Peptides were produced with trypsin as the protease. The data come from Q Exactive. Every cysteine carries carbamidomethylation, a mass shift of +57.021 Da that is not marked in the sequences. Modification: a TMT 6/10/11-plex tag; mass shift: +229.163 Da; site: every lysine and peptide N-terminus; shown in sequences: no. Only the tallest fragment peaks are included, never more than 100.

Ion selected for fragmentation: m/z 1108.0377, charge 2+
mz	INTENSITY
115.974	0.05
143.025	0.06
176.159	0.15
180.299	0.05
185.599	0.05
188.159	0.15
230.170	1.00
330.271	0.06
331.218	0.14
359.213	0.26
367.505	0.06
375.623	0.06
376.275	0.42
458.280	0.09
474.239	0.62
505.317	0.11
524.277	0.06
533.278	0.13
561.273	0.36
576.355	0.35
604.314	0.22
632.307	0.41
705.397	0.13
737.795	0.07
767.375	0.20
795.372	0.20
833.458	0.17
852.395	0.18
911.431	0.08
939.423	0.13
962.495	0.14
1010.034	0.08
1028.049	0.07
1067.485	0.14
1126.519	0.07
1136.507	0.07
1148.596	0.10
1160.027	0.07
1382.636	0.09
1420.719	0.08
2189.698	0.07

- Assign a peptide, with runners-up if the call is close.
  #1 EDSAYGSQSVEQEAEK	confident, 99%

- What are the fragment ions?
  376.275 -> y1, 505.317 -> y2, 576.355 -> y3, 705.397 -> y4, 833.458 -> y5, 962.495 -> y6, 1148.596 -> y8, 1420.719 -> y11, 359.213 -> b1, 474.239 -> b2, 561.273 -> b3, 632.307 -> b4, 795.372 -> b5, 852.395 -> b6, 939.423 -> b7, 1067.485 -> b8, 1382.636 -> b11, 1136.507 -> b9-H2O, 331.218 -> a1, 533.278 -> a3, 604.314 -> a4, 767.375 -> a5, 911.431 -> a7, 230.170 -> cleaved tag